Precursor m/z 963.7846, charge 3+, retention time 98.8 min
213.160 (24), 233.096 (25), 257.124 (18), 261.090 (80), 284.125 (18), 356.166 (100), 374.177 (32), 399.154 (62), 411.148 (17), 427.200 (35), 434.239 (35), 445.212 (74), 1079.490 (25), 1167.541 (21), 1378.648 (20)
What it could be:
1. EMLALAGQPDADVEAALDDGRAMDTWK (0.60)
Labelled peaks:
213.160 24 n/a
233.096 25 a2
257.124 18 int. AGQ
261.090 80 b2
284.125 18 int. PDA
356.166 100 b3-18
374.177 32 b3
399.154 62 int. PDAD
411.148 17 n/a
427.200 35 b4-18
434.239 35 y3
445.212 74 b4
1079.490 25 y9
1167.541 21 n/a
1378.648 20 y12

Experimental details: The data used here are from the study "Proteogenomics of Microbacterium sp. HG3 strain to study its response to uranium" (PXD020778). Source organism: Microbacterium sp. Recorded for this sample: strain: HG3. Digested with trypsin. For these measurements the instrument was Q Exactive HF.